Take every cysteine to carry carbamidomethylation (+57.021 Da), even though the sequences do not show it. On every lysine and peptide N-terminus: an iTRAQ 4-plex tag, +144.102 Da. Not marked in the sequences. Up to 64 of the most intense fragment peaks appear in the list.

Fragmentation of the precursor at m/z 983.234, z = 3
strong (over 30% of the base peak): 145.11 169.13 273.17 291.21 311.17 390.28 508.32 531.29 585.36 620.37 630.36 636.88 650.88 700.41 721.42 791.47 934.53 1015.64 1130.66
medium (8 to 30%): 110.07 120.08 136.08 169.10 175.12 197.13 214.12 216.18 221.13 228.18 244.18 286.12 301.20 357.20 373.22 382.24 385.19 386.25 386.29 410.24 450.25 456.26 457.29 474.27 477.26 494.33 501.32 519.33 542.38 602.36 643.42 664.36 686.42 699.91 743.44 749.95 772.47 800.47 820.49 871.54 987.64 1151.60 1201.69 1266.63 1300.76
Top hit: VETGVLKPGMVVTFAPVNVTTEVK
Confidence in the match: 0.99
Elemental formula: C126[13C]9H227N30[15N]3O37S | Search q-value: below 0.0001 | Precursor neutral mass: 2946.680 Da
Interpreted peaks:
291.21 → y1
390.28 → y2
519.33 → y3
620.37 → y4
721.42 → y5
820.49 → y6
934.53 → y7
1130.66 → y9
1201.69 → y10
244.18 → b1
373.22 → b2
474.27 → b3
531.29 → b4
630.36 → b5
743.44 → b6
1015.64 → b7
508.32 → b7^2
585.36 → b9^2
1300.76 → b10
650.88 → b10^2
700.41 → b11^2
749.95 → b12^2
800.47 → b13^2
501.32 → y3-18
602.36 → y4-18
456.26 → b3-18
791.47 → b13-18^2
216.18 → a1
987.64 → a7
169.10 → internal AP
169.13 → internal PV-28
197.13 → internal PV
214.12 → internal VN
286.12 → internal PGM
311.17 → internal PVN
385.19 → internal PGMV
386.29 → internal LK
410.24 → internal PVNV
542.38 → internal GVLK
120.08 → imm. F
145.11 → whole tag

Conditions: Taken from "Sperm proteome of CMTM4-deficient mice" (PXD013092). The sample was prepared from Mus musculus. Sample details: material: sperm; itraq mix: Cmtm4 knockout and wild type. Proteins were subjected to digestion with trypsin. Run on Q Exactive.